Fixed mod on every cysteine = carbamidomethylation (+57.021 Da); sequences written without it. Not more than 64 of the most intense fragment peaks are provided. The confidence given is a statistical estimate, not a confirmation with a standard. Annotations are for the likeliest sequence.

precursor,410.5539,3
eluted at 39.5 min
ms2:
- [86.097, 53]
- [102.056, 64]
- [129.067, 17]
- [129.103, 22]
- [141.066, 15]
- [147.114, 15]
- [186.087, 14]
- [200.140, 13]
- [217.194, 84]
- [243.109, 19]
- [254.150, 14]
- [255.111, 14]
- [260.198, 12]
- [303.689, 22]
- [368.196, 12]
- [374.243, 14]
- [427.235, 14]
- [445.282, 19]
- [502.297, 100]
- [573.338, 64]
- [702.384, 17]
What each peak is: y1 +K (147.114) | y2 +L (260.198) | y3 +N (374.243) | y4 +A (445.282) | y5 +G (502.297) | y6 +A (573.338) | y7 +E (702.384) | b3 +GGA (186.087) | y1-H2O (129.103) | b4-H2O (255.111) | b5-H2O (368.196) | int(GA) (129.067) | int(GAN) (243.109) | immonium L/I (86.097) | immonium E (102.056)
Candidate sequences: {"GGASIAAEAGANLK": "confident"}
Molecular formula: C51H88N16O19
Monoisotopic mass: 1228.6412 Da
Mass error: -1.1 ppm
Matched intensity: 74%
Bond coverage: 8 of 13
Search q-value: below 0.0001
Taxon: Streptococcus mutans
Observed mass: 1228.640 Da
Order not shown by the fragments: G1-A3, S4-A7

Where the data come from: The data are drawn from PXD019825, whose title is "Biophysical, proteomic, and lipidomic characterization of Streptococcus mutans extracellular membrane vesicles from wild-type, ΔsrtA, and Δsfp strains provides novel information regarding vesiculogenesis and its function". The biological source of the sample is Streptococcus mutans serotype C. Experimental condition: material: cytoplasmic membrane; medium: Terleckyj defined medium; genotype: srtA deletion. Digestion was done with trypsin. Instrument: Q Exactive HF.